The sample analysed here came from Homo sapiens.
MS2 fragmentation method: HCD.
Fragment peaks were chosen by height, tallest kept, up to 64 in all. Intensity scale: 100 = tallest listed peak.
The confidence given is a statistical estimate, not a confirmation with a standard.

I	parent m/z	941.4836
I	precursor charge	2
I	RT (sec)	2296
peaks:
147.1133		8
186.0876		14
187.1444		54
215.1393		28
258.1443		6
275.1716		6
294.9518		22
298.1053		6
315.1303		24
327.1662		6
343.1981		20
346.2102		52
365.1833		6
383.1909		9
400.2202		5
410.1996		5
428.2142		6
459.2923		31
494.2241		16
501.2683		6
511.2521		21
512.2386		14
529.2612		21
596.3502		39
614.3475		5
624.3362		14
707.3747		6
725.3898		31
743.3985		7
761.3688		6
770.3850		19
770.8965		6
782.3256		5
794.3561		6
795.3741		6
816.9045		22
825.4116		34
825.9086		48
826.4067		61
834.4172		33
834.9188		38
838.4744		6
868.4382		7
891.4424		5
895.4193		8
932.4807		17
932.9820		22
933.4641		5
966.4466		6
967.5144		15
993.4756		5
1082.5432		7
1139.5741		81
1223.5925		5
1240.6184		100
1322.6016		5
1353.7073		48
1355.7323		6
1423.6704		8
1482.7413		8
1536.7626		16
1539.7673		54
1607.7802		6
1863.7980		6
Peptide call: TLQGELTGDELEHIAQK
Assignment confidence: confident
Elemental formula: C80H132N22O30 | Calculated mass: 1880.9480 Da | Precursor mass error: +2.5 ppm | Measured neutral mass: 1880.953 Da | Order not fixed by the main ion series: T1-L2
Ion assignments: 147.1133 y1, 186.0876 internal QG, 187.1444 a2, 215.1393 b2, 258.1443 y2-NH3, 275.1716 y2, 315.1303 internal QGE, 343.1981 b3, 346.2102 y3, 383.1909 b4-NH3, 400.2202 b4, 428.2142 internal LQGE, 459.2923 y4, 501.2683 a5, 511.2521 b5-H2O, 512.2386 b5-NH3, 529.2612 b5, 596.3502 y5, 624.3362 b6-H2O, 707.3747 y6-H2O, 725.3898 y6, 743.3985 b7, 761.3688 y14-H2O^2, 770.3850 y14^2, 825.4116 y15-H2O^2, 825.9086 y15-NH3^2, 826.4067 y15-NH3^2 isotope, 834.4172 y15^2, 834.9188 y15^2 isotope, 838.4744 y7, 868.4382 b16^2, 932.4807 parent-H2O^2, 932.9820 parent-NH3^2, 967.5144 y8, 1082.5432 y9, 1139.5741 y10, 1223.5925 y11-NH3, 1240.6184 y11, 1353.7073 y12, 1423.6704 b13, 1482.7413 y13, 1536.7626 b14, 1539.7673 y14, 1607.7802 b15